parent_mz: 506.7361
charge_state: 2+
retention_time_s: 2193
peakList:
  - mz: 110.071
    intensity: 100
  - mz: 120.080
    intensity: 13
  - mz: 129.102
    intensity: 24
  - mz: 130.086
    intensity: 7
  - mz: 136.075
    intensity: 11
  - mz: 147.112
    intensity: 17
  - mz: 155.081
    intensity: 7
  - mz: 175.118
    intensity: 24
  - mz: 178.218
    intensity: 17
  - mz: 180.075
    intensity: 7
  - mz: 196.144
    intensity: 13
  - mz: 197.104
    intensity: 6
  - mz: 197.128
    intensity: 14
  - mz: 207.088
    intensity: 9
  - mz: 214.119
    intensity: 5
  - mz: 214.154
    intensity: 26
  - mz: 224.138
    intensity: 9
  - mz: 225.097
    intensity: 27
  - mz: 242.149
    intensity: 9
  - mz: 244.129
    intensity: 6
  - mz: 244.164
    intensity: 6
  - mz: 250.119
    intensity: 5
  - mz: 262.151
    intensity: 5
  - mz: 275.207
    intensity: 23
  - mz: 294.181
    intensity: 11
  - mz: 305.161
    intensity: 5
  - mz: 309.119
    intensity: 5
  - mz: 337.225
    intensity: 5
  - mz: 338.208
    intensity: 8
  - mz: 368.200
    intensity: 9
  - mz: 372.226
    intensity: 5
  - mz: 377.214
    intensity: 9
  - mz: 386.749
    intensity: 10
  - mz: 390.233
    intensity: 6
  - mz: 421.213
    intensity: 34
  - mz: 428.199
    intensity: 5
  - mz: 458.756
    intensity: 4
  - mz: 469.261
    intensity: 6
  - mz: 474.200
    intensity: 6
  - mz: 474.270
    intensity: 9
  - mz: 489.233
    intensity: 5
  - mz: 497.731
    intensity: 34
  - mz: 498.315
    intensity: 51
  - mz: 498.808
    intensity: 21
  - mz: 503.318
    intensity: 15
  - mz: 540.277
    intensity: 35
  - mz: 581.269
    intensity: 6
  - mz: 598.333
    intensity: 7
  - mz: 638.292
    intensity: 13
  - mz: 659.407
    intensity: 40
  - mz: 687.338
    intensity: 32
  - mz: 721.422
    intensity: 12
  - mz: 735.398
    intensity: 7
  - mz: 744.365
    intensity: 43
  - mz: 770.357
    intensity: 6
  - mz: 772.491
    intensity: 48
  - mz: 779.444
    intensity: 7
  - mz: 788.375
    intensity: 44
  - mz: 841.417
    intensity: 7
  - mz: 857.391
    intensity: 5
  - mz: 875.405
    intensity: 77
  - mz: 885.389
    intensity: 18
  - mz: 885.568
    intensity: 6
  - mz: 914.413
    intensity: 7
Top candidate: HSTSMFFR (prob. 99%)
Modifications: none
Molecular formula: C45H65N13O12S
Cleavages seen: 3 of 7
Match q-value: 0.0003
Protein: Macrophage colony-stimulating factor 1 receptor (CSF1R, P07333)
Order not shown by the fragments: T3-F7
Assignments: {"y1 +R": 175.12, "y6": 788.38, "y7 +S": 875.41, "b2 +HS": 225.10, "y2-NH3": 305.16, "y6-H2O": 770.36, "y7-H2O": 857.39, "b2-H2O": 207.09, "a2": 197.10, "precursor-H2O++": 497.73, "Imm-H": 110.07, "Imm-F": 120.08}
Looks chimeric with: QILGVIDKK, charge 2, m/z 507.32; its peaks: y1 147.11, b2 242.15, y2 275.21, y3 390.23, y4 503.32, y6 659.41, y7 772.49

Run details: Sampled organism(s): Homo sapiens. Conditions of this sample: material: retinal pigment epithelium, organelle-enriched fraction; clinical group: no AMD (Minnesota Grading System stage 1). Cleaved with trypsin. Acquisition instrument: Orbitrap Fusion Lumos.